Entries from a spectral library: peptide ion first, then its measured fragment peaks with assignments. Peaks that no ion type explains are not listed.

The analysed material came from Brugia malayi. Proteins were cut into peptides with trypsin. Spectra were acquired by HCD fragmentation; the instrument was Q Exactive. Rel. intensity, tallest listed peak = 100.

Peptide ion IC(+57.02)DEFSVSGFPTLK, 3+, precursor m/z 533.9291
120.081	100	immonium F
129.102	17	y_1-H2O
130.086	5	y_1-NH3
133.043	11	immonium C(cam)
147.112	14	y_1
159.112	10	internal SV-CO
171.112	13	internal PT-CO
181.097	24	internal PT-H2O
187.107	4	internal SV
199.107	22	internal PT
242.185	3	y_2-H2O
245.076	4	internal DE
246.127	3	a_2
260.196	10	y_2
274.121	12	b_2
276.064	27	internal C(+57.02)D
294.181	11	y_5-H2O++
312.190	5	internal PTL
361.243	5	y_3
387.095	5	internal C(+57.02)DE-H2O
389.147	9	b_3
392.145	3	internal DEF
405.106	20	internal C(+57.02)DE
440.285	3	y_4-H2O
458.296	48	y_4
518.190	12	b_4
552.173	4	internal C(+57.02)DEF
605.362	4	y_5
662.385	27	y_6
731.406	4	y_7-H2O
734.280	19	b_6-H2O
749.417	67	y_7
752.285	4	b_6
Confidence: 99%